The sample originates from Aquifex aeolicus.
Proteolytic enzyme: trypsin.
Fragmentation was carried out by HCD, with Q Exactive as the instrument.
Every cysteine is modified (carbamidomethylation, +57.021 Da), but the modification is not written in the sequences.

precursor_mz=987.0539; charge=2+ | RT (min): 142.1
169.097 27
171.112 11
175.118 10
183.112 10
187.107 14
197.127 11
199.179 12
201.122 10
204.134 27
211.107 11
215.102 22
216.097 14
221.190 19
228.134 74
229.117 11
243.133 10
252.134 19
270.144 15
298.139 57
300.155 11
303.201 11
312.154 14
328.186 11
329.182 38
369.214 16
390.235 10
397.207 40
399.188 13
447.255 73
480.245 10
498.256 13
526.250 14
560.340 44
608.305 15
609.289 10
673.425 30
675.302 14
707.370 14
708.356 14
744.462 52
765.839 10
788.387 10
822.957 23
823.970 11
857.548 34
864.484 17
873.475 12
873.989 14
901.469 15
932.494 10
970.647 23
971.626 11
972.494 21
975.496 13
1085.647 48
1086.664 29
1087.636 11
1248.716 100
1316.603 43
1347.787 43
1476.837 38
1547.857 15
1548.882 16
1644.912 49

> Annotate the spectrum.
204.134 y2
303.201 y3
390.235 y4
447.255 y5
560.340 y6
673.425 y7
744.462 y8
857.548 y9
1085.647 y11
1248.716 y12
1347.787 y13
1476.837 y14
1547.857 y15
1644.912 y16
822.957 y16²⁺
873.475 y17²⁺
228.134 b2
329.182 b3
187.107 y2-NH3
864.484 y17-H2O²⁺
211.107 b2-NH3
312.154 b3-NH3
480.245 b5-NH3
608.305 b6-H2O
609.289 b6-NH3
707.370 b7-H2O
708.356 b7-NH3
169.097 internal PA
171.112 internal IG
201.122 internal EV-CO
216.097 internal NT
229.117 internal EV
252.134 internal TPA-H2O
270.144 internal TPA
298.139 internal PAE
300.155 internal AEV
397.207 internal PAEV
399.188 internal TPAE

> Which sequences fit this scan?
LNTPAEVYDLLALIGSVGK [very strong, 99%]

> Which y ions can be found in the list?
y2, y3, y4, y5, y6, y7, y8, y9, y11, y12, y13, y14, y15, y16 and y17.